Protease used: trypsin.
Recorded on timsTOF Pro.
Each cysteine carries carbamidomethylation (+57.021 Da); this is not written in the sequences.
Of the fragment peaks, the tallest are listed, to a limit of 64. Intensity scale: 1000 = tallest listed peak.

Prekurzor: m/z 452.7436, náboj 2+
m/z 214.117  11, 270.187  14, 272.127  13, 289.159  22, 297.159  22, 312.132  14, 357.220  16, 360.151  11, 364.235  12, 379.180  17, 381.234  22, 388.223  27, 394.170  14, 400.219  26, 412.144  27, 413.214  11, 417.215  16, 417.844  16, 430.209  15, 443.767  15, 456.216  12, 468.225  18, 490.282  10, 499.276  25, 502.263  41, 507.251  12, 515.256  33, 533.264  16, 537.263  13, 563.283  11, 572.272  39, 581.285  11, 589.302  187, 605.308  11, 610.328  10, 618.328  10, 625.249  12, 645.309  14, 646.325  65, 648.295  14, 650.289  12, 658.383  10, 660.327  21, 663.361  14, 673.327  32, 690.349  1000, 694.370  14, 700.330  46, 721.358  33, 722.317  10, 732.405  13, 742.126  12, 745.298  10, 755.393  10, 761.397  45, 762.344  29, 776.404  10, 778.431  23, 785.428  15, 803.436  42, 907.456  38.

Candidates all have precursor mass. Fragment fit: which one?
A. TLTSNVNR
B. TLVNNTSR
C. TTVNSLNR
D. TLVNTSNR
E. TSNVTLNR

A; TLTSNVNR.

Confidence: very high, 99%
Fragment ions: y2 at 289.16, y3 at 388.22, y4 at 502.26, y5 at 589.30, y6 at 690.35, y7 at 803.44, y5-NH3 at 572.27, y6-NH3 at 673.33, y7-H2O at 785.43, int. NV at 214.12